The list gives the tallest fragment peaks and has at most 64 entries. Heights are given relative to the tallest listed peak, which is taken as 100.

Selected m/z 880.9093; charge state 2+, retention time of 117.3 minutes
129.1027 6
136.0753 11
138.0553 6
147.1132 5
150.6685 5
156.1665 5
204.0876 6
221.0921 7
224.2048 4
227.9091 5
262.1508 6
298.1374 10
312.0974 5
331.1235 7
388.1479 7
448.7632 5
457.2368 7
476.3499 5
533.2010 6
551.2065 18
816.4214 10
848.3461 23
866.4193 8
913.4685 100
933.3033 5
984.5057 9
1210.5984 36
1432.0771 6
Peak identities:
- 262.1508: y2
- 816.4214: y7
- 913.4685: y8
- 457.2368: y8++
- 984.5057: y9
- 1210.5984: y11
- 221.0921: b2
- 551.2065: b5
- 848.3461: b8
- 533.2010: b5-H2O
- 298.1374: internal-PEA
- 331.1235: internal-SQD
- 136.0753: imm. Y
Call: YGSQDPEAPPTNLESR, probable, 90%
Calculated monoisotopic mass: 1759.8013 Da
Precursor mass error: +1.6 ppm
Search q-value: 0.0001
Observed mass: 1759.804 Da

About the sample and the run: In terms of species, the sample is from Trichoplax sp. H2. Sample conditions: material: whole animals. Digestion: trypsin. Instrument = Q Exactive; fragmentation = HCD.